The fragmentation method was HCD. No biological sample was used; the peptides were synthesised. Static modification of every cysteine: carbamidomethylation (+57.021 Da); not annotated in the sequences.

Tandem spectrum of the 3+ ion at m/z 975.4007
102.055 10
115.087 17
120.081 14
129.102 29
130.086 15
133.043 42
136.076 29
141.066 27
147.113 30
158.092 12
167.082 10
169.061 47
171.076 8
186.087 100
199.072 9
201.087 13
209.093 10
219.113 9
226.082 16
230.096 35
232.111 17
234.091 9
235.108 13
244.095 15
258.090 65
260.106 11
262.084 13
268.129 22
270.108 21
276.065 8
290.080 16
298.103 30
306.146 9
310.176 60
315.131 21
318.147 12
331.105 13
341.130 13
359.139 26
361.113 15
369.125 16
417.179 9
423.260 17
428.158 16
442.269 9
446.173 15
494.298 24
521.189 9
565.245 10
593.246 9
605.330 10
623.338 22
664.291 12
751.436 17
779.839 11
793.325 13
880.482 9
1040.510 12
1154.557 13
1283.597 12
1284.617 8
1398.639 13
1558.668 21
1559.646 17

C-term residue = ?
K = lysine.

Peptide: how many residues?
24 residues in total.

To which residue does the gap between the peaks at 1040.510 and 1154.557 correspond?
Gap: 114.047 | Match: asparagine (N) | Residue mass: 114.043

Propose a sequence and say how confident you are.
ANEPCTSFAECVCDENCEKEALYK
How sure: 99%

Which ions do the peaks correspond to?
ion	m/z
b2	186.087
int PC	258.090
y2	310.176
b2-NH3	169.061
imm. C(cam)	133.043
int PC-CO	230.096
b3-NH3	298.103
y1	147.113
imm. Y	136.076
y1-H2O	129.102
int PCT	359.139
y4	494.298
y5	623.338
y12	1558.668
b3	315.131
y6	751.436
int CV-CO	232.111
y3	423.260
int EC	290.080
int NE-H2O	226.082
int PCTS	446.173
y1-NH3	130.086
int NE	244.095
imm. F	120.081
int CT	262.084
y11	1398.639
int AE	201.087
int PCT-H2O	341.130
y9	1154.557
int SF	235.108
y10	1283.597
a2	158.092
y8	1040.510
int CV	260.106
y12 2+	779.839
imm. E	102.055
y5-H2O	605.330
int KEAL	442.269
int FA	219.113
int CT-CO	234.091
y7	880.482
int SFA	306.146
int CD	276.065

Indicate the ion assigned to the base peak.
Ion: b2. m/z: 186.087. Corresponds to the first 2 residues (AN), charge 1+.

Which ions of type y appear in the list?
y1, y2, y3, y4, y5, y6, y7, y8, y9, y10, y11 and y12.

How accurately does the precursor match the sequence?
Theory gives m/z 975.3996; the error is then +1.2 ppm.

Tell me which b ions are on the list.
b2 and b3.